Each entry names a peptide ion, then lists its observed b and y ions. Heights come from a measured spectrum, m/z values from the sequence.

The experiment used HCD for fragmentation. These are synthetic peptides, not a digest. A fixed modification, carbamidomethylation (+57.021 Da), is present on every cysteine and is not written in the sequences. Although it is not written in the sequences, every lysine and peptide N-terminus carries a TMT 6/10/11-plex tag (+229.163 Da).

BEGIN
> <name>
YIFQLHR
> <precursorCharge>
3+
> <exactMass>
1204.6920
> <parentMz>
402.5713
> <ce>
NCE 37
n	m/z	rel. int. %	ion
1	156.593	6	y2^2+
2	175.119	44	y1
3	213.135	2	y3^2+
4	312.178	26	y2
5	393.234	100	b1
6	425.262	26	y3
7	506.318	58	b2
8	553.320	12	y4
9	653.386	12	b3
10	700.389	3	y5
11	781.445	2	b4
END

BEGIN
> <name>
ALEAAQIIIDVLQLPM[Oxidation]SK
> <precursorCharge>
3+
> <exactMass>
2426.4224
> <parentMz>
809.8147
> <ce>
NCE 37
n	m/z	rel. int. %	ion
1	301.207	12	b1
2	305.675	1	y3^2+
3	354.202	28	y4^2+
4	376.276	19	y1
5	410.744	4	y5^2+
6	414.291	3	b2
7	463.308	17	y2
8	543.334	8	b3
9	610.343	5	y3
10	614.371	21	b4
11	685.408	20	b5
12	707.396	81	y4
13	813.467	100	b6
14	820.480	15	y5
15	926.551	63	b7
16	948.539	8	y6
17	1039.635	23	b8
18	1061.623	5	y7
19	1152.719	5	b9
20	1267.746	15	b10
21	1275.718	2	y9
22	1366.814	3	b11
23	1479.898	1	b12
END

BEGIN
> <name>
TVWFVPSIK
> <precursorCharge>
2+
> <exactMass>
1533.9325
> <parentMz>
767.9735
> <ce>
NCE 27
n	m/z	rel. int. %	ion
1	331.218	27	b1
2	376.276	27	y1
3	430.286	49	b2
4	489.360	5	y2
5	576.392	3	y3
6	616.366	24	b3
7	673.445	100	y4
8	763.434	26	b4
9	772.513	18	y5
10	862.502	47	b5
11	919.581	14	y6
12	1046.587	1	b7
13	1105.661	14	y7
14	1159.671	3	b8
15	1204.729	5	y8
END

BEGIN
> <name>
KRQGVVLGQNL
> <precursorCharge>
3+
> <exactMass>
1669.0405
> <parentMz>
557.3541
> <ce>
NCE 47
n	m/z	rel. int. %	ion
1	132.102	26	y1
2	246.145	9	y2
3	294.218	4	b1^2+
4	372.268	12	b2^2+
5	436.298	9	b3^2+
6	464.808	41	b4^2+
7	514.342	100	b5^2+
8	563.877	74	b6^2+
9	587.428	5	b1
10	620.419	26	b7^2+
11	648.929	31	b8^2+
12	712.959	6	b9^2+
13	928.609	4	b4
14	1027.678	3	b5
END

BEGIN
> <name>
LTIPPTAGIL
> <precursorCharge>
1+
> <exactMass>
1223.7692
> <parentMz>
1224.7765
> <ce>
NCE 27
n	m/z	rel. int. %	ion
1	343.254	3	b1
2	444.302	14	b2
3	557.386	77	b3
4	571.345	2	y6
5	654.439	4	b4
6	668.398	100	y7
7	781.482	3	y8
8	852.539	4	b6
9	882.529	2	y9
10	923.576	8	b7
11	980.598	4	b8
12	1093.682	10	b9
END

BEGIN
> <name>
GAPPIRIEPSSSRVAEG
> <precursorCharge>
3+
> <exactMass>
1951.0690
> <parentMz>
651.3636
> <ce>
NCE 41
n	m/z	rel. int. %	ion
1	205.082	4	y2
2	276.119	3	y3
3	287.192	14	b1
4	358.229	100	b2
5	411.263	23	b6^2+
6	445.222	3	y9^2+
7	455.282	20	b3
8	467.805	4	b7^2+
9	531.289	3	y5
10	532.327	34	b8^2+
11	580.853	2	b9^2+
12	618.321	4	y6
13	624.369	11	b10^2+
14	644.336	2	y12^2+
15	665.418	12	b5
16	667.885	11	b11^2+
17	705.353	6	y7
18	711.401	11	b12^2+
19	792.385	10	y8
20	797.931	14	y15^2+
21	833.450	5	y16^2+
22	889.437	79	y9
23	1018.480	11	y10
24	1131.564	14	y11
END

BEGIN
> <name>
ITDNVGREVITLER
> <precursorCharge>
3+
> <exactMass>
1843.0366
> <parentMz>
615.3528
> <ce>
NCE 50
n	m/z	rel. int. %	ion
1	175.119	100	y1
2	304.162	8	y2
3	343.254	32	b1
4	417.246	7	y3
5	444.302	16	b2
6	493.285	12	b7^2+
7	518.293	16	y4
8	557.806	15	b8^2+
9	559.329	76	b3
10	607.341	7	b9^2+
11	631.377	15	y5
12	673.372	44	b4
13	730.446	12	y6
14	829.462	7	b6
15	835.470	2	b13^2+
16	859.488	10	y7
END

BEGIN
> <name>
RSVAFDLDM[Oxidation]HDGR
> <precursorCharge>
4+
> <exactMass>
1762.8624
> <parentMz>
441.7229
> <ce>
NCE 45
n	m/z	rel. int. %	ion
1	175.119	22	y1
2	193.639	8	b1^2+
3	232.140	73	y2
4	237.155	10	b2^2+
5	242.617	26	y4^2+
6	286.690	6	b3^2+
7	322.208	16	b4^2+
8	347.167	44	y3
9	386.271	4	b1
10	395.742	11	b5^2+
11	453.256	100	b6^2+
12	473.303	2	b2
13	484.226	12	y4
14	509.798	4	b7^2+
15	567.311	8	b8^2+
16	572.372	4	b3
17	643.409	9	b4
18	790.477	3	b5
19	905.504	11	b6
20	1133.615	1	b8
END

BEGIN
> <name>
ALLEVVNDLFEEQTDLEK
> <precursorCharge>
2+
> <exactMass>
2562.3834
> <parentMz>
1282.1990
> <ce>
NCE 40
n	m/z	rel. int. %	ion
1	301.207	49	b1
2	376.276	44	y1
3	414.291	57	b2
4	505.318	16	y2
5	527.375	40	b3
6	618.402	37	y3
7	656.418	100	b4
8	733.429	11	y4
9	755.486	46	b5
10	834.477	12	y5
11	854.555	24	b6
12	962.536	9	y6
13	968.598	13	b7
14	1083.625	28	b8
15	1091.578	9	y7
16	1196.709	8	b9
17	1220.621	8	y8
18	1343.777	3	b10
19	1367.689	7	y9
20	1472.820	3	b11
21	1480.773	8	y10
22	1595.800	3	y11
23	1709.843	4	y12
24	1808.911	3	y13
END

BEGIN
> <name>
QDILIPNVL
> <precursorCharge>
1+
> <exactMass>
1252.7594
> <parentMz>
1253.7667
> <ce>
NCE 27
n	m/z	rel. int. %	ion
1	358.229	2	b1
2	442.266	3	y4
3	473.256	7	b2
4	586.340	9	b3
5	699.424	32	b4
6	812.508	100	b5
7	1023.604	2	b7
8	1122.672	5	b8
END

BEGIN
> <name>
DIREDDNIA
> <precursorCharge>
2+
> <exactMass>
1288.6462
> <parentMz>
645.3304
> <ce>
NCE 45
n	m/z	rel. int. %	ion
1	203.139	4	y2
2	345.197	77	b1
3	372.216	6	b4^2+
4	429.730	59	b5^2+
5	458.281	28	b2
6	487.243	100	b6^2+
7	544.265	28	b7^2+
8	858.452	3	b5
9	945.464	31	y8
10	973.479	10	b6
11	1087.522	5	b7
END

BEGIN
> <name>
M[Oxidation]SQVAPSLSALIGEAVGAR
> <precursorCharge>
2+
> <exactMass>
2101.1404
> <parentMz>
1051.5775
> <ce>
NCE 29
n	m/z	rel. int. %	ion
1	175.119	9	y1
2	303.178	6	y3
3	377.206	15	b1
4	402.246	3	y4
5	464.238	6	b2
6	473.283	17	y5
7	592.296	16	b3
8	602.326	1	y6
9	659.347	14	y7
10	691.365	26	b4
11	762.402	48	b5
12	772.431	7	y8
13	885.515	5	y9
14	946.487	2	b7
15	956.552	6	y10
16	1043.584	17	y11
17	1059.571	4	b8
18	1146.603	2	b9
19	1156.668	5	y12
20	1217.640	2	b10
21	1243.700	5	y13
22	1330.724	4	b11
23	1340.753	100	y14
24	1411.790	59	y15
25	1443.808	7	b12
26	1510.859	20	y16
27	1629.872	5	b14
28	1638.917	11	y17
29	1700.909	2	b15
30	1725.949	20	y18
31	1799.977	2	b16
32	1928.036	2	b18
END